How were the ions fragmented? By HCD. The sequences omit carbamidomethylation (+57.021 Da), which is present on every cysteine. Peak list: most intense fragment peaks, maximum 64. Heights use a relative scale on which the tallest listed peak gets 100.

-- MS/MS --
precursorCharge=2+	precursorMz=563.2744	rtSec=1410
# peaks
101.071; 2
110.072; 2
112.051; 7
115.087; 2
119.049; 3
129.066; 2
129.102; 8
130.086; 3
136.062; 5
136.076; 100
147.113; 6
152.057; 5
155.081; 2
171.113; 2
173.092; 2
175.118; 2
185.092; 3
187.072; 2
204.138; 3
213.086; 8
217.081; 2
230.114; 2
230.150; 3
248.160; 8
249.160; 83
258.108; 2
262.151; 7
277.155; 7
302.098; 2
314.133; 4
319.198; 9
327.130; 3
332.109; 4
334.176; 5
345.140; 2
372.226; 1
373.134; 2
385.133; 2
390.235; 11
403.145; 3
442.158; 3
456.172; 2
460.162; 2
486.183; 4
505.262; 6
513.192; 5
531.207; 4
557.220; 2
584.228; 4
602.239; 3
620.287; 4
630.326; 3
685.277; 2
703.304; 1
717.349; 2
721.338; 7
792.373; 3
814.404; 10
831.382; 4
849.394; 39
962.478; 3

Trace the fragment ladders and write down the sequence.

The precursor's neutral mass is 1124.534 Da, given m/z 563.2744 and charge 2+.

The y ions, taken from the C-terminus, build up from water plus a proton (19.018):
y1 147.113: +128.095 = K
y2 248.160: +101.047 = T
y3 319.198: +71.038 = A
y4 390.235: +71.037 = A
y5 505.262: +115.027 = D
y6 620.287: +115.025 = D
y7 721.338: +101.051 = T
y8 792.373: +71.035 = A
y9 849.394: +57.021 = G
y10 962.478: +113.084 = L/I
Subtract the last y ion from the whole peptide (MH+): 163.06 = Y

b-ion ladder, read starting at the N-terminus, from a single proton (1.007):
b2 277.155: +276.148 = a gap, perhaps L/I + Y
b3 334.176: +57.021 = G

The matched peptide reads YIGATDDAATK and has a calculated mass of 1124.535 Da. These steps cannot tell L from I.

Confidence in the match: 0.99
Assigned peaks:
  147.113 y1 +K
  248.160 y2 +T
  319.198 y3 +A
  390.235 y4 +A
  505.262 y5 +D
  620.287 y6 +D
  721.338 y7 +T
  792.373 y8 +A
  849.394 y9 +G
  962.478 y10 +I
  277.155 b2 +YI
  334.176 b3 +G
  129.102 y1-H2O
  130.086 y1-NH3
  230.150 y2-H2O
  372.226 y4-H2O
  831.382 y9-H2O
  249.160 a2
  101.071 internal GA-CO
  129.066 internal GA
  155.081 internal AT-H2O
  171.113 internal IG
  173.092 internal AT
  187.072 internal DA
  217.081 internal TD
  230.114 internal GAT
  258.108 internal DAA
  302.098 internal DDA
  332.109 internal TDD
  345.140 internal GATD
  373.134 internal DDAA
  403.145 internal ATDD
  136.076 imm Y